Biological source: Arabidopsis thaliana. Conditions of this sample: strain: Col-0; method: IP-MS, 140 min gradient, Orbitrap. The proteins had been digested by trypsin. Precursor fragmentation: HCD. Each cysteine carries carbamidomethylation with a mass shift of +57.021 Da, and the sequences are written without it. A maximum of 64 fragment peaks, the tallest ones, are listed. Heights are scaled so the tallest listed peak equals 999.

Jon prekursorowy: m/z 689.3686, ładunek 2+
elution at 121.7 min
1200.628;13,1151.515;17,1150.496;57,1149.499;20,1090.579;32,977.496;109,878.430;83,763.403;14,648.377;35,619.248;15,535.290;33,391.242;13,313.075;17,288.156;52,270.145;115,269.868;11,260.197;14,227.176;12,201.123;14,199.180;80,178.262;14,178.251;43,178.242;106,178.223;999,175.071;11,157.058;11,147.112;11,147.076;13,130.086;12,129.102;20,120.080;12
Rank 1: SSLLVDDLGSMLK, almost certain, 99%
Modifications: none; Formula: C59H104N14O21S; Calculated mass: 1376.7221 Da; Precursor error: +0.4 ppm; Cleavages seen: 10 of 12; Observed mass: 1376.723 Da
Fragment matches:
ion	m/z
y1-H2O+	129.102
y1-NH3+	130.086
a2+	147.076
y1+	147.112
b2-H2O+	157.058
b2+	175.071
y2+	260.197
b3-H2O+	270.145
b3+	288.156
y3+	391.242
y5+	535.290
y6+	648.377
y7+	763.403
y8+	878.430
y9+	977.496
y10+	1090.579